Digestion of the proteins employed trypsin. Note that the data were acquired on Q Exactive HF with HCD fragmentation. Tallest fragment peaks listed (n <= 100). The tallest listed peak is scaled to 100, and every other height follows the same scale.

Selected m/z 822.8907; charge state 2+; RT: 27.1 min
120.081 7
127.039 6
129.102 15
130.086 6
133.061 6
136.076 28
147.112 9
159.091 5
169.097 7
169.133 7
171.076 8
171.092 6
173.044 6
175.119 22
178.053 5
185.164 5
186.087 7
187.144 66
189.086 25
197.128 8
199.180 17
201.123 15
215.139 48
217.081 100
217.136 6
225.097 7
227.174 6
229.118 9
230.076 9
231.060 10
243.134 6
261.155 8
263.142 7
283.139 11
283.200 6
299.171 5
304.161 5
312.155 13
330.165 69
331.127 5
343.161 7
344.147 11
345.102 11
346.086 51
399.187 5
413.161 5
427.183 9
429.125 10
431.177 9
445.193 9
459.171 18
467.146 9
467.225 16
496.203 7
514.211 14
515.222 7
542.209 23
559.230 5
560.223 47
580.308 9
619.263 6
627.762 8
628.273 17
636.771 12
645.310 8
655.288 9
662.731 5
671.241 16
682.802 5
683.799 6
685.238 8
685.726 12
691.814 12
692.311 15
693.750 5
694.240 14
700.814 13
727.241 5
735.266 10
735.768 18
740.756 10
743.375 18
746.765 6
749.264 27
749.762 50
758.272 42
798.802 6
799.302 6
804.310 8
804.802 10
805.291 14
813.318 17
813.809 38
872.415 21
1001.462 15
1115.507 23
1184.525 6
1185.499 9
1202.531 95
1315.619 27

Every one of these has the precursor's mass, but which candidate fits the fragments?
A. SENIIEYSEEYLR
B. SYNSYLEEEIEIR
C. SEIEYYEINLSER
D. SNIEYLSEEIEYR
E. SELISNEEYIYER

E - SELISNEEYIYER. b and y ions with a match: 4 for A, 1 for B, 5 for C, 3 for D and 12 for E.

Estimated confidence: near certain, 99%
Interpreted peaks:
| m/z | ion |
|---|---|
| 136.076 | imm(Y) |
| 175.119 | y1 |
| 189.086 | a2 |
| 217.081 | b2 |
| 304.161 | y2 |
| 312.155 | b3-H2O |
| 330.165 | b3 |
| 331.127 | internal-SNE |
| 467.225 | y3 |
| 580.308 | y4 |
| 743.375 | y5 |
| 872.415 | y6 |
| 1001.462 | y7 |
| 1115.507 | y8 |
| 1184.525 | y9-H2O |
| 1185.499 | y9-NH3 |
| 1202.531 | y9 |
| 1315.619 | y10 |